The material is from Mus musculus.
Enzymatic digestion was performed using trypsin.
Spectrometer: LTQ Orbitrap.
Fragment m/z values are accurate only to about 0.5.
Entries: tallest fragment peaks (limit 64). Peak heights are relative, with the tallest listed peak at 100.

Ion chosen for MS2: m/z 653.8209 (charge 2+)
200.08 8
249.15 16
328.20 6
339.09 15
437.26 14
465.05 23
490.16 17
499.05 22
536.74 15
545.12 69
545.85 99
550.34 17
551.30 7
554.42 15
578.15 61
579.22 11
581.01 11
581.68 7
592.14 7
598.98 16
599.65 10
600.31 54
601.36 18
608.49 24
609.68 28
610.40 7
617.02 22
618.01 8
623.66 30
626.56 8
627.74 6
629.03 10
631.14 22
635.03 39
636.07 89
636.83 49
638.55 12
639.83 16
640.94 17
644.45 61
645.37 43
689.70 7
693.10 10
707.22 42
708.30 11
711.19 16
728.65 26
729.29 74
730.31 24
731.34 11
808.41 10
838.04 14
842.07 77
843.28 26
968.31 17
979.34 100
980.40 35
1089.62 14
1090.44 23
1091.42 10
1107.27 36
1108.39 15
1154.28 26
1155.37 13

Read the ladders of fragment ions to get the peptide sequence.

Precursor neutral mass is 1305.627 Da (m/z 653.8209, charge state 2+).

The y series goes from the C-terminus, and its starting value is water plus a proton (19.018):
y2 339.09: +320.07 = a mass that would fit C(+57.02) + C(+57.02)
y3 499.05: +159.96 = C(+57.02)
y4 600.31: +101.26 = T
y5 729.29: +128.98 = E
y6 842.07: +112.78 = L/I
y7 979.34: +137.27 = H
y8 1107.27: +127.93 = K/Q
Remainder from the last y ion to MH+: 199.36 = possibly A + K/Q

Reading the b ions from the N-terminus, with a proton (1.007) as the start:
b2 200.08: +199.07 = possibly A + K/Q
b3 328.20: +128.12 = K/Q
b4 465.05: +136.85 = H
b5 578.15: +113.10 = L/I
b6 707.22: +129.07 = E
b7 808.41: +101.19 = T
b8 968.31: +159.90 = C(+57.02)
b9 1154.28: +185.97 = W
What is left from the last b ion to MH+ less water: 134.34 = a gap of unknown composition

Result: <199.07>(K/Q)HLETC[+57.0215]W<134.34>, incomplete where a mass is shown. Any L could be I.

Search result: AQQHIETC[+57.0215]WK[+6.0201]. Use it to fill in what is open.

- AQ: calculated 199.096, observed 199.07
- K[+6.0201]: calculated 134.115, observed 134.34
The peptide's calculated mass is 1305.623 Da.

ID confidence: 99%
Marked peaks:
979.34	y7
842.07	y6
729.29	y5
644.45	prec-H2O++
578.15	b5
600.31	y4
707.22	b6
1107.27	y8
980.40	y7 M+1
1154.28	b9
730.31	y5 M+1
465.05	b4
1090.44	y8-NH3
499.05	y3
601.36	y4 M+1
490.16	y7++
968.31	b8
711.19	y5-H2O
1108.39	y8 M+1
554.42	y8++
339.09	y2
1155.37	b9 M+1
708.30	b6 M+1
579.22	b5 M+1
1091.42	y8-NH3 M+1
808.41	b7
200.08	b2
328.20	b3